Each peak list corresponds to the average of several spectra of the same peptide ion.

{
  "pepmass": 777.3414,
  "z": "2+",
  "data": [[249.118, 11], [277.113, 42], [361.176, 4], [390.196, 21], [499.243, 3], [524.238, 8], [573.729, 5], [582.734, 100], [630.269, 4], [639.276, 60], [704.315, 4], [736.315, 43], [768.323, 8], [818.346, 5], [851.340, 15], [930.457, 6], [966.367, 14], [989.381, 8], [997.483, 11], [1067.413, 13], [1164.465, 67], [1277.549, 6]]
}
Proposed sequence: FELPTDDPDYEGR
ID confidence: near certain, 99%
Modified residues: none
Calculated monoisotopic mass: 1552.6682 Da
Bonds covered: 8 of 12
Stretches of unproven order: F1-E2, P8-D9, E11-R13
Fragment ions:
a2	249.118
b2	277.113
y3	361.176
b3	390.196
y4	524.238
y10-18(2+)	573.729
y10(2+)	582.734
y11-18(2+)	630.269
y6	736.315
precursor-18(2+)	768.323
b7	818.346
y7	851.340
y8	966.367
y9	1067.413
y10	1164.465
y11	1277.549

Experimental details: Species of origin: Zea mays. Peptide fragmentation: CID.